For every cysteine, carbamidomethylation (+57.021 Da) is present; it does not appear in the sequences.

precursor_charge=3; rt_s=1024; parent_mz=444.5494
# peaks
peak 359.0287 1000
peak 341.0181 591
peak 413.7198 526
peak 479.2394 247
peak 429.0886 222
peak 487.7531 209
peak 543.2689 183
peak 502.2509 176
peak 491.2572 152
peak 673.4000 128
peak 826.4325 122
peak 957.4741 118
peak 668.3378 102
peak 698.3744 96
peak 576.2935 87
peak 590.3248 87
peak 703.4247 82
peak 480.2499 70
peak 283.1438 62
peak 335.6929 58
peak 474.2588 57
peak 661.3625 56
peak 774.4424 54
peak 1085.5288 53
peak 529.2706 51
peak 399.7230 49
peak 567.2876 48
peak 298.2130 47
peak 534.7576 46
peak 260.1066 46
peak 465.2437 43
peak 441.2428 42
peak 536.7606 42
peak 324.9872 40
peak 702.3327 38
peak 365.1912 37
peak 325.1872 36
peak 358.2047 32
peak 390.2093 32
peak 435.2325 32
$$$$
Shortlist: {"LNHHPVQMQMP": "99%"}
Modified residues: none
Chemical formula: C57H90N18O15S2
Calculated mass: 1330.6274 Da
Error: -0.8 ppm
Share of listed intensity explained: 33%
Backbone bonds with an ion: 6 of 10
Protein: Elongation factor G 1 (fusA1, Q1D9P5)
Protein positions: 158-168
Taxon: Myxococcus xanthus
Neutral mass: 1330.626 Da
Residues the ladder does not order: L1-H3, P5-V6, M10-P11
Fragment ions:
m/z 325.1872: PVQ internal
m/z 365.1912: b3
m/z 413.7198: b7(2+)
m/z 474.2588: a4
m/z 479.2394: b8(2+)
m/z 502.2509: b4
m/z 534.7576: b9-17(2+)
m/z 543.2689: b9(2+)
m/z 698.3744: b6
m/z 826.4325: b7
m/z 957.4741: b8
m/z 1085.5288: b9

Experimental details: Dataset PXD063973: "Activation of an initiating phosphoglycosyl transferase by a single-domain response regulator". Sample origin: Myxococcus xanthus DK 1622. Sample details: strain: DK1622 background; material: cells. The proteins underwent trypsin digestion. Precursors were fragmented using HCD; instrument: Orbitrap Exploris 480.